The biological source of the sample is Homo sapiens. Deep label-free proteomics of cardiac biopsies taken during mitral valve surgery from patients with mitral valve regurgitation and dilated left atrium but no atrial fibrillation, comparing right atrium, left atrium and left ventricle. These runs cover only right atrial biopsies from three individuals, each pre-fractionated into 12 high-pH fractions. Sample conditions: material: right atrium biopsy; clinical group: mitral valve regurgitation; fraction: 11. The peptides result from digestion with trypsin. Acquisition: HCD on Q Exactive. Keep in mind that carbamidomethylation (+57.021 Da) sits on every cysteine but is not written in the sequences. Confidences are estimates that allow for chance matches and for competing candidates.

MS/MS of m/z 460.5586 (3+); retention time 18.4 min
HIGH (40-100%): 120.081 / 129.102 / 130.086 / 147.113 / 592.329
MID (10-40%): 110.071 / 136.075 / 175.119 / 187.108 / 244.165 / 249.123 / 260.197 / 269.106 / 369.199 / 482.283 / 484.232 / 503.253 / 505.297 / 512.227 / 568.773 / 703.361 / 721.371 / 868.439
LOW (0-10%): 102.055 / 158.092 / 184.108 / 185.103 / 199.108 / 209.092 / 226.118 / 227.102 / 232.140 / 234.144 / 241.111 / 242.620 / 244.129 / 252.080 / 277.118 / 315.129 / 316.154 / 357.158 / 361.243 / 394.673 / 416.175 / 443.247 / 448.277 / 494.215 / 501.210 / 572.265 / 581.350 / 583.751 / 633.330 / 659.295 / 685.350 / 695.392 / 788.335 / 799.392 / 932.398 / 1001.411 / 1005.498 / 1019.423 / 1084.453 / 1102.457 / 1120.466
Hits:
1. DKMHFESGSTLK (almost certain)
Monoisotopic mass: 1378.6551 Da | Precursor mass error: -0.8 ppm | Bond coverage: 10 of 11 | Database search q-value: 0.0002 | Protein's organism: Homo sapiens | Observed mass: 1378.654 Da | Order not shown by the fragments: D1-K2
Peak identities: 102.055: imm(E); 110.071: imm(H); 120.081: imm(F); 129.102: y1-H2O; 130.086: y1-NH3; 147.113: y1; 226.118: b2-H2O; 227.102: b2-NH3; 241.111: internal MH-CO; 244.129: b2; 249.123: internal FE-CO; 260.197: y2; 269.106: internal MH; 277.118: internal FE; 357.158: b3-H2O; 361.243: y3; 394.673: b6++; 416.175: internal MHF; 448.277: y4; 484.232: a4; 494.215: b4-H2O; 501.210: b9-H2O++; 503.253: y9++; 505.297: y5; 512.227: b4; 568.773: y10++; 592.329: y6; 659.295: b5; 703.361: y7-H2O; 721.371: y7; 788.335: b6; 868.439: y8; 932.398: b8; 1001.411: b9-H2O; 1005.498: y9; 1019.423: b9; 1102.457: b10-H2O; 1120.466: b10